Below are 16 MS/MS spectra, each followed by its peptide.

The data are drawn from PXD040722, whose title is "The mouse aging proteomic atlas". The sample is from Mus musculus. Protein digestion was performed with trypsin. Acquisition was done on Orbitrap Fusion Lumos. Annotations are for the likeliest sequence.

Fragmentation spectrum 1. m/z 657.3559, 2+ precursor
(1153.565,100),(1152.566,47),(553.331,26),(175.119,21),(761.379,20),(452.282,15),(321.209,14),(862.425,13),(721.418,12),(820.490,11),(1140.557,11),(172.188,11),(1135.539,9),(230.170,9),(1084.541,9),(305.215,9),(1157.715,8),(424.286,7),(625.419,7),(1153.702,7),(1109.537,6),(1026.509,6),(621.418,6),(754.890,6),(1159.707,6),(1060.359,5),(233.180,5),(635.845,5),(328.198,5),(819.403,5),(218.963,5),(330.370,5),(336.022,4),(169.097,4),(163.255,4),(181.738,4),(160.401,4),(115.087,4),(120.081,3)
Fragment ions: 175.119 y1, 761.379 y7, 862.425 y8, 452.282 b1, 553.331 b2, 721.418 b4, 820.490 b5, 1026.509 b7, 328.198 y3-NH3, 424.286 a1, 120.081 imm. F, 305.215 cleaved tag
Potential peptides: {"[+304.2071]-FTPAVC[+45.9877]GLR": "90%"}
Observed mass: 1312.697 Da

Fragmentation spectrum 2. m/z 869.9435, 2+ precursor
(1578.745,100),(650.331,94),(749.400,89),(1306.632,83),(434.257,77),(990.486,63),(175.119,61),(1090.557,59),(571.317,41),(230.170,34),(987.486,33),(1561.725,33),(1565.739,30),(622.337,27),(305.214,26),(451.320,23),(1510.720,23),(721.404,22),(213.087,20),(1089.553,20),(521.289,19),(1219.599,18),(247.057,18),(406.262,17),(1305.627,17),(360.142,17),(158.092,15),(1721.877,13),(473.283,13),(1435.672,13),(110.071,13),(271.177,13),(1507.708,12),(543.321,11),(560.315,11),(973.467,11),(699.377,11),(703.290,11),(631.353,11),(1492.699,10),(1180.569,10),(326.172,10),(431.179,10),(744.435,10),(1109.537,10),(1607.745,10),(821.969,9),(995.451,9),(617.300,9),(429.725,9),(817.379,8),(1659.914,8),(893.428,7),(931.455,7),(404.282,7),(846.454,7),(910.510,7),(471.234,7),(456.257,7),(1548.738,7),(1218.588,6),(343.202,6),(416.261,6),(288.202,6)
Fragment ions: 175.119 y1, 288.202 y2, 416.261 y3, 473.283 y4, 560.315 y5, 631.353 y6, 744.435 y7, 893.428 y8, 990.486 y9, 1089.553 y10, 1218.588 y11, 1305.627 y12, 434.257 b1, 521.289 b2, 650.331 b3, 749.400 b4, 846.454 b5, 995.451 b6, 158.092 y1-NH3, 271.177 y2-NH3, 456.257 y4-NH3, 973.467 y9-NH3, 406.262 a1, 622.337 a3, 721.404 a4, 247.057 int. PC[+45.9877], 326.172 int. EVP, 360.142 int. PC[+45.9877]I, 431.179 int. PC[+45.9877]IA, 305.214 cleaved tag
Potential peptides: {"[+304.2071]-ESEVPC[+45.9877]IASGQLR": "90%"}
Observed mass: 1737.872 Da

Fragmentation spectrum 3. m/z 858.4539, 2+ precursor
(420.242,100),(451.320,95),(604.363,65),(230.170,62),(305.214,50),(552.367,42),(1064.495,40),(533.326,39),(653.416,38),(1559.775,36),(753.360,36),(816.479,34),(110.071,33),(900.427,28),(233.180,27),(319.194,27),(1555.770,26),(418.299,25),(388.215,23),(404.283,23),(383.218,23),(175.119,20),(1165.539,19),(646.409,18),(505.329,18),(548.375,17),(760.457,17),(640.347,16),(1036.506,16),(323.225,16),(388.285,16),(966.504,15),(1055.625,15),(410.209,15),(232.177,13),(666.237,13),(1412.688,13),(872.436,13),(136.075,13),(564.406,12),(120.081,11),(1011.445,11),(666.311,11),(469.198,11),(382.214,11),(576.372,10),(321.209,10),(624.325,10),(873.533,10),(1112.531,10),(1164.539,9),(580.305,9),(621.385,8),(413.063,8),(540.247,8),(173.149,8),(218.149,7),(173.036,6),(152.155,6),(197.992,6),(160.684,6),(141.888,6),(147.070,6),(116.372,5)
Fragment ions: 451.320 y1, 552.367 y2, 653.416 y3, 816.479 y4, 420.242 b1, 533.326 b2, 604.363 b3, 753.360 b4, 900.427 b5, 1164.539 b7, 505.329 a2, 576.372 a3, 872.436 a5, 120.081 imm. F, 136.075 imm. Y, 305.214 cleaved tag
Potential peptides: {"[+304.2071]-DLAC[+45.9877]FYTTK[+304.2071]": "90%"}
Observed mass: 1714.893 Da

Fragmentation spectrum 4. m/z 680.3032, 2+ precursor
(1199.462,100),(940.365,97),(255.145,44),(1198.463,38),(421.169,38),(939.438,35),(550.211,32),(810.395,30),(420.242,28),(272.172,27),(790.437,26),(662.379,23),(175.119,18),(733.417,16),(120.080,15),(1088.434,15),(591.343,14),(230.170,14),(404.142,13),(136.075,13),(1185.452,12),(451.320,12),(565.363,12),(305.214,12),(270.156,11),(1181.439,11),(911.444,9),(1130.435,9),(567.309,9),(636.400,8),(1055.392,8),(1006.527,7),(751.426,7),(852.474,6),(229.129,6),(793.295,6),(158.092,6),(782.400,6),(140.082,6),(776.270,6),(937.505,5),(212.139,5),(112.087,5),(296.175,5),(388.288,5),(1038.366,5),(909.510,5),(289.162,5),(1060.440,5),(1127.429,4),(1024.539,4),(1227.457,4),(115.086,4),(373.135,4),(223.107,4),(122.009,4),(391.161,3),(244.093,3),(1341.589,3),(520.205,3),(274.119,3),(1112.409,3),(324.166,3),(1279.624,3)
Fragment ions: 175.119 y1, 272.172 y2, 421.169 y3, 550.211 y4, 793.295 y6, 940.365 y7, 420.242 b1, 567.309 b2, 810.395 b4, 939.438 b5, 1088.434 b6, 158.092 y1-NH3, 255.145 y2-NH3, 404.142 y3-NH3, 776.270 y6-NH3, 782.400 a4, 911.444 a5, 1060.440 a6, 244.093 int. NE, 373.135 int. NEE, 391.161 int. FNE, 520.205 int. FNEE, 112.087 imm. R-NH3, 120.080 imm. F, 305.214 cleaved tag
Potential peptides: {"[+304.2071]-DFNEEC[+45.9877]PR": "90%"}
Observed mass: 1358.592 Da

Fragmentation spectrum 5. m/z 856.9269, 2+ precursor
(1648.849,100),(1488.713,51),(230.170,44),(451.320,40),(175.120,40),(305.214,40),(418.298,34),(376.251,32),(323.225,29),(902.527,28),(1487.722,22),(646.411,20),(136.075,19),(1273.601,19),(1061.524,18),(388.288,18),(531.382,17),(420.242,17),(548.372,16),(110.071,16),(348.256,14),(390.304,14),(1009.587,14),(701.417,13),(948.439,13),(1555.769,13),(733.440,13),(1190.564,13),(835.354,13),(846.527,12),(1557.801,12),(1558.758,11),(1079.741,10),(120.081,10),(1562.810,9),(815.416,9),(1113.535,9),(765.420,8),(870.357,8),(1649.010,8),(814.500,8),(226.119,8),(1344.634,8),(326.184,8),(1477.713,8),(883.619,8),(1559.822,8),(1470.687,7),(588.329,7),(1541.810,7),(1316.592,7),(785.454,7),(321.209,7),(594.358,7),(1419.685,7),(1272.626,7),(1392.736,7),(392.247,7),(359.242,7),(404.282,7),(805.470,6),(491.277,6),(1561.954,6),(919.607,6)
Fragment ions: 175.120 y1, 835.354 y8, 948.439 y9, 1061.524 y10, 1190.564 y11, 376.251 b1, 765.420 b4, 326.184 y3-NH3, 1273.601 y12-CH4SO, 588.329 b3-CH4SO, 701.417 b4-CH4SO, 814.500 b5-CH4SO, 348.256 a1, 305.214 cleaved tag
Potential peptides: {"[+304.2071]-AM[+15.9949]ELLSAC[+45.9877]QGPAR": "90%"}
Observed mass: 1711.839 Da

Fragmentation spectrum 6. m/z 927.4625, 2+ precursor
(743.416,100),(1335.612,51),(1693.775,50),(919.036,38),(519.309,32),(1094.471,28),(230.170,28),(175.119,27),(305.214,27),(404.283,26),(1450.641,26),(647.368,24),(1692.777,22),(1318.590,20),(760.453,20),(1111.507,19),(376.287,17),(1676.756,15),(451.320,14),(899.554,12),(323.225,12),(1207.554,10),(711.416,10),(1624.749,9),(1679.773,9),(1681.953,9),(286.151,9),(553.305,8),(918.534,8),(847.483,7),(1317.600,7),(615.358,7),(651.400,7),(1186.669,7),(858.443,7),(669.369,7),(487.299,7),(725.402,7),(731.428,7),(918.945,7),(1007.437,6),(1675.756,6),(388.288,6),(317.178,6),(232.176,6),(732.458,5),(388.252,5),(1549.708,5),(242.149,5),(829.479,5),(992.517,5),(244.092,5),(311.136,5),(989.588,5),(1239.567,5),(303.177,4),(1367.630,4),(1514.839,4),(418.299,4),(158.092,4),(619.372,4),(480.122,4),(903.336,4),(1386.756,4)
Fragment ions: 175.119 y1, 303.177 y2, 487.299 y4, 615.358 y5, 743.416 y6, 858.443 y7, 1007.437 y8, 1094.471 y9, 1207.554 y10, 1335.612 y11, 1450.641 y12, 404.283 b1, 519.309 b2, 647.368 b3, 760.453 b4, 847.483 b5, 1111.507 b7, 1239.567 b8, 1367.630 b9, 158.092 y1-NH3, 286.151 y2-NH3, 1317.600 y11-H2O, 1318.590 y11-NH3, 829.479 b5-H2O, 376.287 a1, 619.372 a3, 732.458 a4, 918.945 p-NH3 2+, 242.149 int. QI, 244.092 int. DQ, 480.122 int. SC[+45.9877]DQ, 305.214 cleaved tag
Potential peptides: {"[+304.2071]-VDQISC[+45.9877]DQQALQR": "90%"}
Observed mass: 1852.910 Da

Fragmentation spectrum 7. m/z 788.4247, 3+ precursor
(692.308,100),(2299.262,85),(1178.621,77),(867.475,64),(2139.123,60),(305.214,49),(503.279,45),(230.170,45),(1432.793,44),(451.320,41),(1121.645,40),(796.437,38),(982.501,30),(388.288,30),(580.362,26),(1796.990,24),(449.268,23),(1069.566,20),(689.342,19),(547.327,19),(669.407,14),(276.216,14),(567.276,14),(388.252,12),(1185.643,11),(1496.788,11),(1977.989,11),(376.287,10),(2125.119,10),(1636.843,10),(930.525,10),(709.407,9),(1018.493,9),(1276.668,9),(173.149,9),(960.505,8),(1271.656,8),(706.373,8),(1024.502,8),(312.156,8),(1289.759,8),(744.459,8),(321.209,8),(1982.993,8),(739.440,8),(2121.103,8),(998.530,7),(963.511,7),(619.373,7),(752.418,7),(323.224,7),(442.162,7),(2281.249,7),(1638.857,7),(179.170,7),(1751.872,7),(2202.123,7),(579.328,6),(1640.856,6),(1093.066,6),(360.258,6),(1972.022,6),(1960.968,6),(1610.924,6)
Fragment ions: 451.320 y1, 580.362 y2, 709.407 y3, 796.437 y4, 867.475 y5, 982.501 y6, 1178.621 y8, 1610.924 y9, 1796.990 y11, 567.276 b2, 1185.643 b5, 1496.788 b8, 503.279 b2-CH4SO, 689.342 b4-CH4SO, 1121.645 b5-CH4SO, 1432.793 b8-CH4SO, 1636.843 b10-H2O, 312.156 int. PVD, 619.373 int. GEK(tmtpro), 744.459 int. K(tmtpro)PVD, 305.214 cleaved tag
Potential peptides: {"(tmtpro)-M(ox)DGEK(tmtpro)PVDASEEK(tmtpro)": "99%"}
Molecular formula: C82[13C]21H170N18[15N]6O35S
Observed mass: 2362.252 Da
Residues the ladder does not order: M1-D2, G3-E4, P6-V7

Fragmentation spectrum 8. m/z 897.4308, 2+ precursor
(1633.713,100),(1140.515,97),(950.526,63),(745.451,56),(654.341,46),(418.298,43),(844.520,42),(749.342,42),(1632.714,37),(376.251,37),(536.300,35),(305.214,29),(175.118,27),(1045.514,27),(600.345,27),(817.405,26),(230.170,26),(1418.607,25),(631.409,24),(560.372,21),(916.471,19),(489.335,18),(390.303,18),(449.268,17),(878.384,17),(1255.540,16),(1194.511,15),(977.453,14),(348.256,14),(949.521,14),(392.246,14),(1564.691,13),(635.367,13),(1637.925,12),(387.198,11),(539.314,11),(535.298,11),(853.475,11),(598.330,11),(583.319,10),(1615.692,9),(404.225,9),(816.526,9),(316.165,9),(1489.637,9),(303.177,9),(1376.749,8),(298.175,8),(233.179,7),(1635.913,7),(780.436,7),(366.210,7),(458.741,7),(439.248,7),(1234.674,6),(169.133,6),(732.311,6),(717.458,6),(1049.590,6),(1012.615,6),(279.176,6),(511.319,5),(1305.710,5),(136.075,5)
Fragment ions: 175.118 y1, 303.177 y3, 404.225 y4, 600.345 y6, 749.342 y7, 878.384 y8, 977.453 y9, 1140.515 y10, 1255.540 y11, 1418.607 y12, 376.251 b1, 539.314 b2, 654.341 b3, 817.405 b4, 916.471 b5, 1045.514 b6, 1194.511 b7, 387.198 y4-NH3, 583.319 y6-NH3, 732.311 y7-NH3, 348.256 a1, 511.319 a2, 298.175 int. PVT, 136.075 imm. Y, 305.214 cleaved tag
Potential peptides: {"[+304.2071]-AYDYVEC[+45.9877]PVTGAR": "90%"}
Observed mass: 1792.847 Da

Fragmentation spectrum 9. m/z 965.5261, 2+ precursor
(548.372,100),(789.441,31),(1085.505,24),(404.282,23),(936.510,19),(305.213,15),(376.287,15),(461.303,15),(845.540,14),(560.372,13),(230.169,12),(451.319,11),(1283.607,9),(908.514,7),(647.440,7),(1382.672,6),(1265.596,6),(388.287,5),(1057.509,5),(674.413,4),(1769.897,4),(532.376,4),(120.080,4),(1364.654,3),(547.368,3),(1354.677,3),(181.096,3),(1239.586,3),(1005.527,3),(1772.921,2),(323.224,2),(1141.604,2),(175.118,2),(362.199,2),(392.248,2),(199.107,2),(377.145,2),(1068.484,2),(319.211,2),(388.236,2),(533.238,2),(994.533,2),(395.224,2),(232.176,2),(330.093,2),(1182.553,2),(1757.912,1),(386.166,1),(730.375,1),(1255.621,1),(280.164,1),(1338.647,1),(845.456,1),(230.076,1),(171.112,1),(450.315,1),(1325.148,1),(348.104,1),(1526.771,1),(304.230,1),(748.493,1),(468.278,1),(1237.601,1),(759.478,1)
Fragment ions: 451.319 y1, 548.372 y2, 647.440 y3, 748.493 y4, 845.540 y5, 994.533 y6, 1141.604 y7, 1526.771 y11, 404.282 b1, 461.303 b2, 560.372 b3, 674.413 b4, 789.441 b5, 936.510 b6, 1085.505 b7, 1182.553 b8, 1283.607 b9, 1382.672 b10, 1068.484 b7-NH3, 1265.596 b9-H2O, 1364.654 b10-H2O, 376.287 a1, 532.376 a3, 908.514 a6, 1057.509 a7, 1354.677 a10, 171.112 int. PT-CO, 181.096 int. PT-H2O, 199.107 int. PT, 230.076 int. ND, 330.093 int. C[+45.9877]PT-H2O, 348.104 int. C[+45.9877]PT, 377.145 int. NDF, 386.166 int. GVND, 120.080 imm. F, 305.213 cleaved tag
Potential peptides: {"[+304.2071]-VGVNDFC[+45.9877]PTVPK[+304.2071]": "90%"}
Observed mass: 1929.038 Da

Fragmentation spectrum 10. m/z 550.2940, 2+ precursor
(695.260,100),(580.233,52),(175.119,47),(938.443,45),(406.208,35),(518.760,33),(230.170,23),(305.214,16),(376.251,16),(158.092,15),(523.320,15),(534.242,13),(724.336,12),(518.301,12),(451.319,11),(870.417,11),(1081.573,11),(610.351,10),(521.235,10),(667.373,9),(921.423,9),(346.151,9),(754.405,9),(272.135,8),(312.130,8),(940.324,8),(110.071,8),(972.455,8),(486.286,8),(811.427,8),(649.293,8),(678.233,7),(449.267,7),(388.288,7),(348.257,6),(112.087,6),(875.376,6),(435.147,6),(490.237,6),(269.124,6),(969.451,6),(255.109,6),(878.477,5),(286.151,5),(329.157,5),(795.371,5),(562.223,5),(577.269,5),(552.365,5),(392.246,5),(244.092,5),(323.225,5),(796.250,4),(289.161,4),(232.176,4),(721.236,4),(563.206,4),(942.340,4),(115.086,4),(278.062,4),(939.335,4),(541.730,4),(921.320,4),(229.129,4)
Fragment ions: 175.119 y1, 289.161 y2, 490.237 y5, 577.269 y6, 724.336 y7, 376.251 b1, 523.320 b2, 610.351 b3, 667.373 b4, 754.405 b5, 811.427 b6, 158.092 y1-NH3, 272.135 y2-NH3, 329.157 y3-NH3, 348.257 a1, 112.087 imm. R-NH3, 305.214 cleaved tag
Potential peptides: {"(tmtpro)-AFSGSGNR": "99%"}
Molecular formula: C40[13C]7H75N13[15N]2O15
Observed mass: 1098.573 Da
Residues the ladder does not order: none

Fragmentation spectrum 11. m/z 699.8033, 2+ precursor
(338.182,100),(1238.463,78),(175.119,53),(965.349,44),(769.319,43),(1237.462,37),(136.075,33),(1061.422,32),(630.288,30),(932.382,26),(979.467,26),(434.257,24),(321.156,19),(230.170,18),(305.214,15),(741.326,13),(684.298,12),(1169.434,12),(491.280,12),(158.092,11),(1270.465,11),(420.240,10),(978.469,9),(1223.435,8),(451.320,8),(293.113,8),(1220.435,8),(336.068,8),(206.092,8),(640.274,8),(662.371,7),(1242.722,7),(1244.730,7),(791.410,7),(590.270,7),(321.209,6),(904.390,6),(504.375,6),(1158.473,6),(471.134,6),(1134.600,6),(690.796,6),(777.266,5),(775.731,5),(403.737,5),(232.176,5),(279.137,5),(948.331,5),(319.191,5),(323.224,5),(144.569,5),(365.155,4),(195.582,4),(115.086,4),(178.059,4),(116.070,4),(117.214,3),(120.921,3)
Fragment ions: 175.119 y1, 338.182 y2, 630.288 y4, 965.349 y7, 434.257 b1, 491.280 b2, 640.274 b3, 769.319 b4, 932.382 b5, 1061.422 b6, 158.092 y1-NH3, 321.156 y2-NH3, 741.326 y5-H2O, 904.390 a5, 690.796 p-H2O 2+, 293.113 int. EY, 336.068 int. GC[+45.9877]E, 136.075 imm. Y, 305.214 cleaved tag
Potential peptides: {"[+304.2071]-EGC[+45.9877]EYEYR": "90%"}
Observed mass: 1397.592 Da

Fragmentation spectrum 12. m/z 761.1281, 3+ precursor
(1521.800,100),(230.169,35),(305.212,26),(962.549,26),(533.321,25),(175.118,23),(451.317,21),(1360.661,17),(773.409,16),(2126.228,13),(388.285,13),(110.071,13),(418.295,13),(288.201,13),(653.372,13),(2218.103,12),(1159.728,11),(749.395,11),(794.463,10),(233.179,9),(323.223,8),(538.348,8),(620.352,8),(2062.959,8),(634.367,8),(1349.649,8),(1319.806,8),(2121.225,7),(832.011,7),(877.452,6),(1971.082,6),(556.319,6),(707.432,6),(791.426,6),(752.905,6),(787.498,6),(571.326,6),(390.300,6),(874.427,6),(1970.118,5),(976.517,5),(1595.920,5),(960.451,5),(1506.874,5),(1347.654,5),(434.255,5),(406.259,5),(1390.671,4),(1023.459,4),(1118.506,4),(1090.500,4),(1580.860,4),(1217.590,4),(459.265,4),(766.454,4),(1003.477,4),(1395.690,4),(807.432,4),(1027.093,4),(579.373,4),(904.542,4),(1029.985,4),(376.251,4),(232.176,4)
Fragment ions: 451.317 y1, 579.373 y2, 707.432 y3, 794.463 y4, 962.549 y6, 418.295 b1, 533.321 b2, 620.352 b3, 1319.806 b7, 390.300 a1, 305.212 cleaved tag
Potential peptides: {"(tmtpro)-IDSPGLK(tmtpro)PASQQK(tmtpro)": "99%"}
Molecular formula: C83[13C]21H176N20[15N]6O29
Observed mass: 2280.362 Da
Residues the ladder does not order: P4-K7, P8-A9

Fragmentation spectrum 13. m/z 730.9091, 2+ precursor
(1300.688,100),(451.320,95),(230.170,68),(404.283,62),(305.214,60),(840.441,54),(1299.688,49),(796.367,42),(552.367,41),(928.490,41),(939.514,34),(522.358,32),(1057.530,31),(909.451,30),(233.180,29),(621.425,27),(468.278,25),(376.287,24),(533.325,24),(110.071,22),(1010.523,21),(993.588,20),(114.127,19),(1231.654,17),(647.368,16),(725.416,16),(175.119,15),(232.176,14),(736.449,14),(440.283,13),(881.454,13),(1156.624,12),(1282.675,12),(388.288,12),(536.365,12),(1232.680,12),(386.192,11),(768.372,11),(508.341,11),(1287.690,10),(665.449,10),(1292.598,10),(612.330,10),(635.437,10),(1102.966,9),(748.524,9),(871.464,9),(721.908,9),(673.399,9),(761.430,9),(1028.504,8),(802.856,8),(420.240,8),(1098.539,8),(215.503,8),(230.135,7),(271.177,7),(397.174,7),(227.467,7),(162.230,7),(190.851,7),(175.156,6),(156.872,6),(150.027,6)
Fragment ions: 451.320 y1, 552.367 y2, 665.449 y3, 871.464 y5, 928.490 y6, 1057.530 y7, 404.283 b1, 533.325 b2, 647.368 b4, 796.367 b5, 909.451 b6, 376.287 a1, 768.372 a5, 881.454 a6, 721.908 p-H2O 2+, 305.214 cleaved tag
Potential peptides: {"[+304.2071]-VEGGC[+45.9877]ITK[+304.2071]": "90%"}
Observed mass: 1459.804 Da

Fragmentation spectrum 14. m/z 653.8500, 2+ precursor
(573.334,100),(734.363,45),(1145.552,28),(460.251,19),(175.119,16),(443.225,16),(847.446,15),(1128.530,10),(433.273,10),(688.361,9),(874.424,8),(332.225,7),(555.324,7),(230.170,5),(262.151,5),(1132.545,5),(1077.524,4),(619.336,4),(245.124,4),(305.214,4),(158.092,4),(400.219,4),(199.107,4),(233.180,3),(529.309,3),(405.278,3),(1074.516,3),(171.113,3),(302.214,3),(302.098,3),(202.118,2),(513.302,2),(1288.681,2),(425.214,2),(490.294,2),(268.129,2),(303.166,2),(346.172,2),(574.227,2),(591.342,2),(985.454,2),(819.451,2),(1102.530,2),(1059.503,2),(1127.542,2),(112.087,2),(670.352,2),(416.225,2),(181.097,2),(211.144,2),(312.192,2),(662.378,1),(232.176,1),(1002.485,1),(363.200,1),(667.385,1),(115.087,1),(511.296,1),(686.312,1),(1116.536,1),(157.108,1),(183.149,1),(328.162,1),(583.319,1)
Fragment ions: 175.119 y1, 262.151 y2, 363.200 y3, 460.251 y4, 573.334 y5, 688.361 y6, 874.424 y8, 433.273 b1, 490.294 b2, 619.336 b3, 734.363 b4, 847.446 b5, 157.108 y1-H2O, 158.092 y1-NH3, 245.124 y2-NH3, 346.172 y3-NH3, 443.225 y4-NH3, 555.324 y5-H2O, 670.352 y6-H2O, 405.278 a1, 591.342 a3, 819.451 a5, 171.113 int. PT-CO, 181.097 int. PT-H2O, 183.149 int. LP-CO, 199.107 int. PT, 211.144 int. LP, 302.098 int. GED, 312.192 int. LPT, 112.087 imm. R-NH3, 305.214 cleaved tag
Potential peptides: {"(tmtpro)-QGEDLPTSR": "99%"}
Molecular formula: C48[13C]7H92N14[15N]2O20
Observed mass: 1305.685 Da
Residues the ladder does not order: none

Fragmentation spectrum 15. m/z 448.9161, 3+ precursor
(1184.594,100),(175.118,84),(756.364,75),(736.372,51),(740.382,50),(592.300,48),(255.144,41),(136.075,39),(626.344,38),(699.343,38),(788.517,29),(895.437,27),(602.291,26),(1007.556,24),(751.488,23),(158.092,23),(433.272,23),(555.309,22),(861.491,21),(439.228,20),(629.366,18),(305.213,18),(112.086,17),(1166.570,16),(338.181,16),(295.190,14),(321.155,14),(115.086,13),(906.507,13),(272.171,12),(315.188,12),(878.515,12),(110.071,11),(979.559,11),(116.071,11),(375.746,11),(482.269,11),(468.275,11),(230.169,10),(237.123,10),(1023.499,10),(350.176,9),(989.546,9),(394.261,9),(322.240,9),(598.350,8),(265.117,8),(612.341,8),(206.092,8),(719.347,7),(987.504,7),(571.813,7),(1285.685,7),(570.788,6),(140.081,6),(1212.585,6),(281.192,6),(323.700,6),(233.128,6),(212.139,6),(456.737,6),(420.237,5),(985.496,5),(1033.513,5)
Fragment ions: 175.118 y1, 338.181 y2, 439.228 y3, 602.291 y4, 699.343 y5, 350.176 y5 2+, 756.364 y6, 456.737 y7 2+, 433.272 b1, 295.190 b2 2+, 323.700 b3 2+, 906.507 b5, 1007.556 b6, 158.092 y1-NH3, 321.155 y2-NH3, 895.437 y7-NH3, 629.366 b3-NH3, 315.188 b3-NH3 2+, 989.546 b6-H2O, 878.515 a5, 979.559 a6, 237.123 int. YT-CO, 265.117 int. YT, 112.086 imm. R-NH3, 136.075 imm. Y, 305.213 cleaved tag
Potential peptides: {"(tmtpro)-QRGPYTYR": "99%"}
Molecular formula: C54[13C]7H94N16[15N]2O16
Observed mass: 1343.726 Da
Residues the ladder does not order: none

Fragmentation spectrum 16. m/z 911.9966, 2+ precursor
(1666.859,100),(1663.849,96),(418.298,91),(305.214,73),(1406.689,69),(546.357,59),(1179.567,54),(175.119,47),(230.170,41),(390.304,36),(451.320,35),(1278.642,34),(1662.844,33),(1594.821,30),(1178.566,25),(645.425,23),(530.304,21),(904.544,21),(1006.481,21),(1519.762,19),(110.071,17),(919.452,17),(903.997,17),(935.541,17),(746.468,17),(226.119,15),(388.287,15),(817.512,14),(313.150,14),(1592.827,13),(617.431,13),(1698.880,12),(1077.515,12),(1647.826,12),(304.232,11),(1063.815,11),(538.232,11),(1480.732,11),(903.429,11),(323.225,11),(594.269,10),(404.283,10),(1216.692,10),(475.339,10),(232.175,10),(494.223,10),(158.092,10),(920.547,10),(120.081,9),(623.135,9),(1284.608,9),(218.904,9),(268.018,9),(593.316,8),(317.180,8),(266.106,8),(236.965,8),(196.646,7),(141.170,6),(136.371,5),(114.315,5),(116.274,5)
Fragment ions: 175.119 y1, 494.223 y4, 919.452 y8, 1006.481 y9, 1077.515 y10, 1178.566 y11, 418.298 b1, 546.357 b2, 645.425 b3, 746.468 b4, 817.512 b5, 904.544 b6, 1216.692 b9, 158.092 y1-NH3, 390.304 a1, 617.431 a3, 313.150 int. SPQ, 305.214 cleaved tag
Potential peptides: {"[+304.2071]-LQVTASPQSLC[+45.9877]GLR": "90%"}
Observed mass: 1821.979 Da